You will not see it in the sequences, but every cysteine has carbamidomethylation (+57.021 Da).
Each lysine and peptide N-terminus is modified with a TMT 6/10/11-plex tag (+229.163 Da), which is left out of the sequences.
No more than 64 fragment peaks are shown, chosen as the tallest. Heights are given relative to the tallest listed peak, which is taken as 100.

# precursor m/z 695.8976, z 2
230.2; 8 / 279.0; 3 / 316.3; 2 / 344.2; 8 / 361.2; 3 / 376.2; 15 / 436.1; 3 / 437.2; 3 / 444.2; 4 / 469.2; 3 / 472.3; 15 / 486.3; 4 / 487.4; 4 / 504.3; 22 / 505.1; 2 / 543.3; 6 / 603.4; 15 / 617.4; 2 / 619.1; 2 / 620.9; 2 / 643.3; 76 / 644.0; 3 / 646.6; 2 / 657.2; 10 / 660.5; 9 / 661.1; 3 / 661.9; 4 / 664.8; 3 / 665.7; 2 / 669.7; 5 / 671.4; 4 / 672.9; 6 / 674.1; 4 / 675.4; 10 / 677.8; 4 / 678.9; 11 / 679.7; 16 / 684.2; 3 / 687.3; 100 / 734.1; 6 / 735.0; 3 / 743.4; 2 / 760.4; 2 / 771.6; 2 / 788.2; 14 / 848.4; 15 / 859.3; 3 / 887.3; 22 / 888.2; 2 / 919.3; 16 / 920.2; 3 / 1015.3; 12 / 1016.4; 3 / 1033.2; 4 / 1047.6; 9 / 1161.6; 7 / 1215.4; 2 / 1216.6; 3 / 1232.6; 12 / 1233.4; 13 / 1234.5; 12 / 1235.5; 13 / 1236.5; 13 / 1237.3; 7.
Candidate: NQANMVQK
ID confidence: 99%
Lower-ranked matches: -
PTMs: only the fixed ones | Monoisotopic mass: 1389.7804 Da | Intensity explained: 49% | Order not shown by the fragments: none
What each peak is:
mz,ion
376.2,y1+
504.3,y2+
603.4,y3+
848.4,y5+
919.3,y6+
1047.6,y7+
344.2,b1+
472.3,b2+
543.3,b3+
657.2,b4+
788.2,b5+
887.3,b6+
1015.3,b7+
486.3,y2-H2O+
444.2,a2+
687.3,precursor-H2O++
505.1,y2+ M+1
888.2,b6+ M+1
920.2,y6+ M+1
1016.4,b7+ M+1

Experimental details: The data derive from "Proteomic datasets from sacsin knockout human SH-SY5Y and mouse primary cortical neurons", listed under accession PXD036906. The biological material was derived from Mus musculus. Digestion protease: trypsin. Fragmentation | CID. Expect fragment mass errors of up to 0.5 m/z.